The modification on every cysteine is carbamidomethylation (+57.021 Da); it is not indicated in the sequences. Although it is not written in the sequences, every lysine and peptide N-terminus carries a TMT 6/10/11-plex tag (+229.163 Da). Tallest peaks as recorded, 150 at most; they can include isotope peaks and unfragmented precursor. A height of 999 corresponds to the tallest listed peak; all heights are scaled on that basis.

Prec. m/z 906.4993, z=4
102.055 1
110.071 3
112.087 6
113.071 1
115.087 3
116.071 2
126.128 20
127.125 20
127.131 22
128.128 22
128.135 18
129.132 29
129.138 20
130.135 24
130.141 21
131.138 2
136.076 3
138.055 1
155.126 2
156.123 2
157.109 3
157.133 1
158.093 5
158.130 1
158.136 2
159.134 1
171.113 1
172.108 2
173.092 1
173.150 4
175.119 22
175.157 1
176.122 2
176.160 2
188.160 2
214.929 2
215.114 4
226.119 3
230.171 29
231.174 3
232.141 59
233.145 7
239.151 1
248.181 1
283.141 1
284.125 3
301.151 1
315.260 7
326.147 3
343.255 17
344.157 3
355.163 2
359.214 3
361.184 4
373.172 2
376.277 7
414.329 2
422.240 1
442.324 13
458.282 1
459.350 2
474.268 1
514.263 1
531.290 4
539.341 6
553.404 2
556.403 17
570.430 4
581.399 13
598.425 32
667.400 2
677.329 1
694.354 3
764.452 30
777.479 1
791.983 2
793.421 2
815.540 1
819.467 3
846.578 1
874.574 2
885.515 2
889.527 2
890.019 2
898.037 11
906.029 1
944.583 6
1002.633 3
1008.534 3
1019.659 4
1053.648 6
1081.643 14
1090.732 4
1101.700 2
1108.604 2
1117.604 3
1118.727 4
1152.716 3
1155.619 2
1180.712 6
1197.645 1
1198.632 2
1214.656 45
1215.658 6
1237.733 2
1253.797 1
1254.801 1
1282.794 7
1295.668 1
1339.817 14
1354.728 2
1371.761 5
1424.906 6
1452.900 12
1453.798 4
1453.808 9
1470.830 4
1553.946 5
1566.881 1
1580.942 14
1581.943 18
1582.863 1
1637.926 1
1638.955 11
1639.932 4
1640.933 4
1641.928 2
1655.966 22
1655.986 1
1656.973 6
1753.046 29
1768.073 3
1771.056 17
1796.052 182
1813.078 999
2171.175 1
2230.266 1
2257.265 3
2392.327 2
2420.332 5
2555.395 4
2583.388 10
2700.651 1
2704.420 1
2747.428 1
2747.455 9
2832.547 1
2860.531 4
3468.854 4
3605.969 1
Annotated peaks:
- y1 +K, 376.277
- y2 +Y, 539.341
- y3 +Q, 667.400
- y4 +P, 764.452
- b1 +E, 359.214
- b2 +V, 458.282
- b3 +K, 815.540
- b4 +E, 944.583
- b5 +H, 1081.643
- b6 +V, 1180.712
- b7 +G, 1237.733
- b9 +TD, 1453.808
- b14, 2257.265
- b15 +Y, 2420.332
- b16 +Y, 2583.388
- a5, 1053.648
- a6, 1152.716
- a15, 2392.327
- a16, 2555.395
- imm. E, 102.055
- imm. H, 110.071
- imm. Y, 136.076
- whole tag, 230.171
- tag reporter, 126.128
- tag reporter, 127.125
- tag reporter, 127.131
- tag reporter, 128.128
- tag reporter, 128.135
- tag reporter, 129.132
- tag reporter, 129.138
- tag reporter, 130.135
- tag reporter, 130.141
- tag reporter, 131.138
- whole tag M+1, 231.174
Rank 1: EVKEHVGTDQFGNKYYYIPQYK
Assignment confidence: 60%

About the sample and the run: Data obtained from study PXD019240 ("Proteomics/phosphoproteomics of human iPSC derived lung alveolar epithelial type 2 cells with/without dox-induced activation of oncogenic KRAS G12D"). Sample from Homo sapiens. Experimental condition: strain: iPSC line with NKX2-1 GFP and SFTPC tdTomato reporters; material: iPSC-derived alveolar epithelial type 2 cells; genotype: doxycycline-inducible KRAS G12D in AAVS1; extract: whole proteome; tmt mix: doxycycline vs vehicle. The proteins were cleaved with trypsin. MS/MS acquired on Q Exactive HF-X. Fragments with a clear isotope pattern were recalculated as singly charged ions.